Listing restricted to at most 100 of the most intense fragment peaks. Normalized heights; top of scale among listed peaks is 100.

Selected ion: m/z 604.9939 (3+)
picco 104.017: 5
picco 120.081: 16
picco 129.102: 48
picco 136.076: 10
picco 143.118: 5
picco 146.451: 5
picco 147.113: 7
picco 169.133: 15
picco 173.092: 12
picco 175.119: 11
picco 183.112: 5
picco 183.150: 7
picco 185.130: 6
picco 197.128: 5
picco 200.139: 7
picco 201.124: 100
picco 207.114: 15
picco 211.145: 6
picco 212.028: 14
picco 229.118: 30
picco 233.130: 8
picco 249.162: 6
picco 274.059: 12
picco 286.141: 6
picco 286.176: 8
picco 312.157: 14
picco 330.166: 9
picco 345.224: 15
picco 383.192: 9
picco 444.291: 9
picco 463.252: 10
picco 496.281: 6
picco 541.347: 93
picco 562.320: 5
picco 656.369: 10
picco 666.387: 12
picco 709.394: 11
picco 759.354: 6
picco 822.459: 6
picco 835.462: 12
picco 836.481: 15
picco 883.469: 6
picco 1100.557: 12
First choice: DLTAIAKEDSLDPVIGR [99%]
Modifications: none; Elemental formula: C78H133N21O28; Monoisotopic mass: 1811.9629 Da; Mass error: -1.7 ppm; Bond coverage: 8 of 16; Species: Bacillus subtilis
Peak labels:
* 169.133 = int. PV-CO
* 173.092 = int. TA
* 175.119 = y1
* 185.130 = int. AI
* 197.128 = int. PV
* 200.139 = int. AK
* 201.124 = a2
* 229.118 = b2
* 286.176 = int. LTA
* 312.157 = b3-H2O
* 330.166 = b3
* 345.224 = y3
* 383.192 = b4-H2O
* 444.291 = y4
* 496.281 = b5-H2O
* 541.347 = y5
* 656.369 = y6
* 1100.557 = y10

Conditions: Sample organism: Bacillus subtilis subsp. subtilis str. 168. Sample details: strain: 168. Protease: trypsin. For these measurements the instrument was Q Exactive.